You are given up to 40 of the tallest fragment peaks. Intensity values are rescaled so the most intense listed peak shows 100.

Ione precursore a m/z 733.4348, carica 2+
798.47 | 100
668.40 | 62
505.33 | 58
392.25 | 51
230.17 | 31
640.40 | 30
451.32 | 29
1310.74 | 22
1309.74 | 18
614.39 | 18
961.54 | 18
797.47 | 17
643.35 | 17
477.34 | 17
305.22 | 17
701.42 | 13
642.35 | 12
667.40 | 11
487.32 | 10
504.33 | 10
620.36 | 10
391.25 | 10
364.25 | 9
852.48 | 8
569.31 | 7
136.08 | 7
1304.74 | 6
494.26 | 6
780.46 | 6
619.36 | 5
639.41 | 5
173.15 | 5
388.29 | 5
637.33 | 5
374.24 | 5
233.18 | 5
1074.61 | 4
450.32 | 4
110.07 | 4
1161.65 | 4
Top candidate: [+304.2071]-SLYPSYK[+304.2071] (very high)
Modifications: a TMTpro tag on the N-terminus and a TMTpro tag on K7 | Calculated mass: 1464.8474 Da | Matched intensity: 67% | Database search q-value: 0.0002 | Organism: Mus musculus | Measured neutral mass: 1464.855 Da | Residues whose order the peaks leave open: none
Fragment matches:
ion	m/z
y(4)	798.47
b(3)	668.40
b(2)	505.33
b(1)	392.25
a(3)	640.40
y(1)	451.32
y(2)	614.39
y(5)	961.54
a(2)	477.34
tag ion	305.22
y(3)	701.42
b(2)-H2O	487.32
a(1)	364.25
b(5)	852.48
imm. Y	136.08
y(4)-H2O	780.46
y(6)	1074.61

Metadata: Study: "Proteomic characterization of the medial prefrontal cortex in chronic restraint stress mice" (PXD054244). The origin of the sample is Mus musculus. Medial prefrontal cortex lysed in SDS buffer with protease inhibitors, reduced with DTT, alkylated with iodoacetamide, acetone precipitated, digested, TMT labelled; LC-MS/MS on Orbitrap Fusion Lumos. The sample: material: medial prefrontal cortex. The protease used was trypsin. The mass spectrometer was Orbitrap Fusion Lumos.